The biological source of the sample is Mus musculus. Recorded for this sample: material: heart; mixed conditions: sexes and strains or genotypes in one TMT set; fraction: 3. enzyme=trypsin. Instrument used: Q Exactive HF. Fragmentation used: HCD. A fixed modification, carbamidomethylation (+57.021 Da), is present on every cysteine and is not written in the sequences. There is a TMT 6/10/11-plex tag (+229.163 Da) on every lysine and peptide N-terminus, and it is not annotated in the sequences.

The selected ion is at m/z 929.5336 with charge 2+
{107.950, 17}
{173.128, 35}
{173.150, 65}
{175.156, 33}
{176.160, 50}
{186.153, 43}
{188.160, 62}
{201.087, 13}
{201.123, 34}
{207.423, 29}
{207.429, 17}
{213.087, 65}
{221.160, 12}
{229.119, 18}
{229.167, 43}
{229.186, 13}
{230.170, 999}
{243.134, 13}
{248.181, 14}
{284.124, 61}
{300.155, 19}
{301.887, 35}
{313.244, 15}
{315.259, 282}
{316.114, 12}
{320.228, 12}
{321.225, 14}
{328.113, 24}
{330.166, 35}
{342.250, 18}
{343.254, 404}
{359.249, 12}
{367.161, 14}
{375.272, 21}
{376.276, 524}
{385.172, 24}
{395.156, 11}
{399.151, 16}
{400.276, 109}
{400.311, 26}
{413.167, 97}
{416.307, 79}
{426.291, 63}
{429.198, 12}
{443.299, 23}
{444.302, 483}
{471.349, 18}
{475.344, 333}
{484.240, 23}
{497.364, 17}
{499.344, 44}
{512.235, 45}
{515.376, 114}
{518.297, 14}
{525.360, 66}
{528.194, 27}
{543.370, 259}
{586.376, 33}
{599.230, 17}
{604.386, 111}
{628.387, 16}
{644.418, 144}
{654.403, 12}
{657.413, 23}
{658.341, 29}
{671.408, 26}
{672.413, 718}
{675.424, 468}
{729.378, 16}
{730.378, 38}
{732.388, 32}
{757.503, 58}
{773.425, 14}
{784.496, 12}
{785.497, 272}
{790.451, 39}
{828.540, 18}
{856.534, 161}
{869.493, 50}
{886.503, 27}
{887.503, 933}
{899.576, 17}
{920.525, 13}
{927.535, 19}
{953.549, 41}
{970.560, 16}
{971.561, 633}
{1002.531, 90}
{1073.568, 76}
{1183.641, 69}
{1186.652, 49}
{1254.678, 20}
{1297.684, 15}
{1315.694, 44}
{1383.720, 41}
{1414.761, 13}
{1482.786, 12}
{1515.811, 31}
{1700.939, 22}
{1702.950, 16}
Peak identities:
376.276 y1 +K
475.344 y2 +V
604.386 y3 +E
675.424 y4 +A
790.451 y5 +D
887.503 y6 +P
1002.531 y7 +D
1073.568 y8 +A
1186.652 y9 +L
1315.694 y10 +E
1414.761 y11 +V
1515.811 y12 +T
343.254 b1 +L
444.302 b2 +T
543.370 b3 +V
672.413 b4 +E
785.497 b5 +L
856.534 b6 +A
971.561 b7 +D
1183.641 b9 +PD
1254.678 b10 +A
1383.720 b11 +E
1482.786 b12 +V
359.249 y1-NH3
586.376 y3-H2O
657.413 y4-H2O
773.425 y5-NH3
869.493 y6-H2O
1297.684 y10-H2O
426.291 b2-H2O
525.360 b3-H2O
654.403 b4-H2O
953.549 b7-H2O
315.259 a1
416.307 a2
515.376 a3
644.418 a4
757.503 a5
828.540 a6
920.525 parent-H2O^2
173.128 int(TV-CO)
201.087 int(AE)
201.123 int(TV)
213.087 int(DP)
229.119 int(VE)
243.134 int(EL)
284.124 int(ADP)
300.155 int(LAD)
316.114 int(DAE)
328.113 int(DPD)
330.166 int(TVE)
399.151 int(ADPD)
413.167 int(PDAE)
429.198 int(ELAD)
512.235 int(PDAEV)
230.170 cleaved tag
Suggested sequence: LTVELADPDAEVK - almost certain
Modified residues: only the fixed ones; Calculated monoisotopic mass: 1857.0501 Da; Error: +1.4 ppm; Intensity explained: 88%; Bonds covered: 12 of 12; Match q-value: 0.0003; Organism: Mus musculus; Order not shown by the fragments: none